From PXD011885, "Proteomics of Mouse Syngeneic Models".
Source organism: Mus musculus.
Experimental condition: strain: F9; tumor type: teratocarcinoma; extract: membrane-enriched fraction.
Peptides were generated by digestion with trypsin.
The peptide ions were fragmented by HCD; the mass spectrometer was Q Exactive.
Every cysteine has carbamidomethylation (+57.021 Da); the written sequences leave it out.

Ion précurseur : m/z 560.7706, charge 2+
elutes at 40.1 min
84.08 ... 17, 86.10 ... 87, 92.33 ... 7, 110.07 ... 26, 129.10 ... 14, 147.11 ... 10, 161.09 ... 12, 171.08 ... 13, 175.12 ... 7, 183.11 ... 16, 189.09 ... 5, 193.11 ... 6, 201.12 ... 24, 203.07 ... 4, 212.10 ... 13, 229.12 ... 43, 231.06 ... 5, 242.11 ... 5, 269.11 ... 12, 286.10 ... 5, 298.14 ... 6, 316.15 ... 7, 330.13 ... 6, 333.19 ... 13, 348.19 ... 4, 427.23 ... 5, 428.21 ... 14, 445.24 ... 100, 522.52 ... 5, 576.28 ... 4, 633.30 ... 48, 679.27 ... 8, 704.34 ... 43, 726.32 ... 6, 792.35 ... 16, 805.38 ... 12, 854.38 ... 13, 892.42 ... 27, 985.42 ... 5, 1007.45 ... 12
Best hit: LDSTAGMPNSK
Estimated probability: 99%
Alternatives: -
Mods: none | Formula: C45H77N13O18S | Calculated monoisotopic mass: 1119.5230 Da | Error: +3.2 ppm | Intensity explained: 76% | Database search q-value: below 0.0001 | Protein: Proliferation marker protein Ki-67 (Mki67, E9PVX6) | Precursor neutral mass: 1119.527 Da | Order not shown by the fragments: N9-S10
Identified fragments: 84.08 is imm(K-NH3); 86.10 is imm(L/I); 129.10 is y1-H2O; 147.11 is y1; 161.09 is internal ST-CO; 171.08 is internal ST-H2O; 189.09 is internal ST; 201.12 is a2; 203.07 is internal DS; 212.10 is internal PN; 229.12 is b2; 298.14 is b3-H2O; 316.15 is b3; 348.19 is y3; 427.23 is y4-H2O; 428.21 is y4-NH3; 445.24 is y4; 576.28 is y5; 633.30 is y6; 704.34 is y7; 805.38 is y8; 892.42 is y9; 1007.45 is y10